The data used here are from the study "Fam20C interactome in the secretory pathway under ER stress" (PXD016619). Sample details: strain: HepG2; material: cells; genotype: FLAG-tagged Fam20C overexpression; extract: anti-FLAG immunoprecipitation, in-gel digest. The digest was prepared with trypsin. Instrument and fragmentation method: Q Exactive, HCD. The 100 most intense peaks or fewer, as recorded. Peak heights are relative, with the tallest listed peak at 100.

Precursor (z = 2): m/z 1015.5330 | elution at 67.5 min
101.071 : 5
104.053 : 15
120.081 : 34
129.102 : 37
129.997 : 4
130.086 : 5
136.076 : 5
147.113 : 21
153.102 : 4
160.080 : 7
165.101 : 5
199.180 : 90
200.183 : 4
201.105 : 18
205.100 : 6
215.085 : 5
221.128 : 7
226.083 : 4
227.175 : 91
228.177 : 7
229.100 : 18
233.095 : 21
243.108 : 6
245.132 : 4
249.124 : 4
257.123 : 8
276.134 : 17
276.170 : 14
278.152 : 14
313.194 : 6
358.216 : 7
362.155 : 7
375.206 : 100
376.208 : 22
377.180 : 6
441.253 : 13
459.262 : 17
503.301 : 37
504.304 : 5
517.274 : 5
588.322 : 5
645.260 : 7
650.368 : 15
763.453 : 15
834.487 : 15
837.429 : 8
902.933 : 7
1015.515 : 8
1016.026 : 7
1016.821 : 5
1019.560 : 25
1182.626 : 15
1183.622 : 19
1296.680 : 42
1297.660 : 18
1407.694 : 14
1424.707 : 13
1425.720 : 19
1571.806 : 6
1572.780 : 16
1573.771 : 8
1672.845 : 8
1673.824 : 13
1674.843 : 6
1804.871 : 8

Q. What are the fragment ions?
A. {"147.113": "y1 +K", "278.152": "y2 +M", "375.206": "y3 +P", "503.301": "y4 +K", "650.368": "y5 +F", "763.453": "y6 +L", "834.487": "y7 +A", "1019.560": "y9 +GQ", "1182.626": "y10 +Y", "1296.680": "y11 +N", "1571.806": "y13 +FQ", "1672.845": "y14 +T", "227.175": "b2 +LI", "358.216": "b3 +M", "459.262": "b4 +T", "129.102": "y1-H2O", "130.086": "y1-NH3", "1407.694": "y12-NH3", "441.253": "b4-H2O", "588.322": "b5-H2O", "199.180": "a2", "201.105": "internal-PM-CO", "205.100": "internal-MT-CO", "215.085": "internal-MT-H2O", "221.128": "internal-TF-CO", "229.100": "internal-PM", "233.095": "internal-MT", "243.108": "internal-QN", "245.132": "internal-IM", "249.124": "internal-TF", "257.123": "internal-GQA", "276.134": "internal-FQ", "276.170": "internal-FK", "377.180": "internal-TFQ", "101.071": "imm Q", "104.053": "imm M", "120.081": "imm F", "136.076": "imm Y", "200.183": "a2 iso1", "228.177": "b2 iso1", "376.208": "y3 iso1", "504.304": "y4 iso1", "1183.622": "y10 iso1"}

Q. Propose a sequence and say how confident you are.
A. LIMTFQNYGQALFKPMK (99%)

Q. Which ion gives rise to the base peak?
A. Assignment for m/z 375.206: y3, i.e. the last 3 residues (PMK), charge 1+.

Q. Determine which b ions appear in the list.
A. b2, b3 and b4.

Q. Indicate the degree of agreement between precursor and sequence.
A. By calculation the m/z is 1015.5337, which means an error of -0.7 ppm.